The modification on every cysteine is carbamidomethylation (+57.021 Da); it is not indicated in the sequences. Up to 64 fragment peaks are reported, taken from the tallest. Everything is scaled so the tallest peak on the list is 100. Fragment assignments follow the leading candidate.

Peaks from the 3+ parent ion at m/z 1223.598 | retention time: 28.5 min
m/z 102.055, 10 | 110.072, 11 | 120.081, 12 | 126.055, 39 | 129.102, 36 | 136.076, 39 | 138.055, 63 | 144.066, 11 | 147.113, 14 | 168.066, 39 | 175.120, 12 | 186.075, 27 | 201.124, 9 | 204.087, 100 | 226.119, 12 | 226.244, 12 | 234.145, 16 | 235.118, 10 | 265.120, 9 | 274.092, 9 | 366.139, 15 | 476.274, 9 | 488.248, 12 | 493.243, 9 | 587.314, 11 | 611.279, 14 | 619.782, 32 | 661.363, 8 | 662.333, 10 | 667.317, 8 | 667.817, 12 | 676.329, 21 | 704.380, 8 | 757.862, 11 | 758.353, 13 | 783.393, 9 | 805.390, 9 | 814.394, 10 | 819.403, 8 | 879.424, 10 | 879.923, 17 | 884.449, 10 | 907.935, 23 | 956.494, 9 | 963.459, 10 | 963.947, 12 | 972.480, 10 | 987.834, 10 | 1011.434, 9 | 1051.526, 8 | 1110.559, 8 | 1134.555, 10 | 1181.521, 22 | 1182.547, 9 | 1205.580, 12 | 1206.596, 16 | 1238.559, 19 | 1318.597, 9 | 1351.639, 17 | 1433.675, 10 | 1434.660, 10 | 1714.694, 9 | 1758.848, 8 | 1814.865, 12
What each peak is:
y1 147.113
y2 234.145
y4 476.274
y6 704.380
y7 819.403
y9 1110.559
y11 1433.675
y14 2+ 879.424
y15 1814.865
y15 2+ 907.935
b2 201.124
b10 1011.434
b12 1181.521
b13 1238.559
b13 2+ 619.782
b14 1351.639
b14 2+ 676.329
b15 2+ 757.862
b16 2+ 814.394
y1-H2O 129.102
y5-H2O 587.314
y16-NH3 2+ 963.459
b13-NH3 2+ 611.279
b14-H2O 2+ 667.317
b14-NH3 2+ 667.817
b16-H2O 2+ 805.390
int PNLY 488.248
Imm-E 102.055
Imm-H 110.072
Imm-Y 136.076
y14 2+ isotope 879.923
Best hit: SLGPHSCSANGLGLYLVQGPNLYCYKDVEELSK 0.99
Monoisotopic mass: 3667.7651 Da
Explained intensity: 45%
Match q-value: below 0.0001
Neutral mass: 3667.772 Da

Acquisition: Protease: trypsin. The mass spectrometer was Orbitrap Exploris 480.